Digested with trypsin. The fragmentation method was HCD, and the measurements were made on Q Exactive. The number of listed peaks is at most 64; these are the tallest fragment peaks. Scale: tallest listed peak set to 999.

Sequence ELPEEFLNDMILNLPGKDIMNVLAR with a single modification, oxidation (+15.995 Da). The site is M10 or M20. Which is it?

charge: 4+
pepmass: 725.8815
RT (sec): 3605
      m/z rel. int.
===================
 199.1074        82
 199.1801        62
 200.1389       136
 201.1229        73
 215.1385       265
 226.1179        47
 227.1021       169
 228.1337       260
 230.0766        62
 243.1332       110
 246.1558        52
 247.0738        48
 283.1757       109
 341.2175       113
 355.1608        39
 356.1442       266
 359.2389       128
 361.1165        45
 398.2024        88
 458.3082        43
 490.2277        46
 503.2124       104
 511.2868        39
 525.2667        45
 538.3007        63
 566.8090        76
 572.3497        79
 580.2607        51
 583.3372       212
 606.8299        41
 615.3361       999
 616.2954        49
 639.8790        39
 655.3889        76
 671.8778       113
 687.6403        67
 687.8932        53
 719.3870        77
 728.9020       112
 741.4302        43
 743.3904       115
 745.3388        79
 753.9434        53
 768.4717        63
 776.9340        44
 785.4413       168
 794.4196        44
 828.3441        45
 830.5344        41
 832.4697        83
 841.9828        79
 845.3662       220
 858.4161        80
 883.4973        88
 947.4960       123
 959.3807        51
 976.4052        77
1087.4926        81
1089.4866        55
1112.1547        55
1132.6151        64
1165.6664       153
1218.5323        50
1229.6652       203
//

ion(s): y11(2+) at 615.3361, y14(2+) at 785.4413 and y11 at 1229.6652 | fits: M20 | does not fit: M10. Localized to M20: ELPEEFLNDMILNLPGKDIM[Oxidation]NVLAR.

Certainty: 99%
Identified fragments: 246.1558: y2; 359.2389: y3; 458.3082: y4; 572.3497: y5; 719.3870: y6; 832.4697: y7; 947.4960: y8; 538.3007: y9(2+); 1132.6151: y10; 566.8090: y10(2+); 1229.6652: y11; 615.3361: y11(2+); 671.8778: y12(2+); 728.9020: y13(2+); 785.4413: y14(2+); 841.9828: y15(2+); 243.1332: b2; 745.3388: b6; 858.4161: b7; 1087.4926: b9; 1218.5323: b10; 655.3889: y6-CH4SO; 768.4717: y7-CH4SO; 883.4973: y8-CH4SO; 1165.6664: y11-CH4SO; 583.3372: y11-CH4SO(2+); 639.8790: y12-CH4SO(2+); 776.9340: y14-NH3(2+); 580.2607: b5-H2O; 215.1385: a2; 199.1074: int. PE-CO; 200.1389: int. LN-CO; 227.1021: int. PE; 228.1337: int. LN; 230.0766: int. ND; 247.0738: int. DM; 283.1757: int. PGK; 341.2175: int. ILN; 356.1442: int. PEE; 361.1165: int. NDM; 398.2024: int. PGKD; 490.2277: int. FLND; 503.2124: int. PEEF; 511.2868: int. PGKDI; 616.2954: int. PEEFL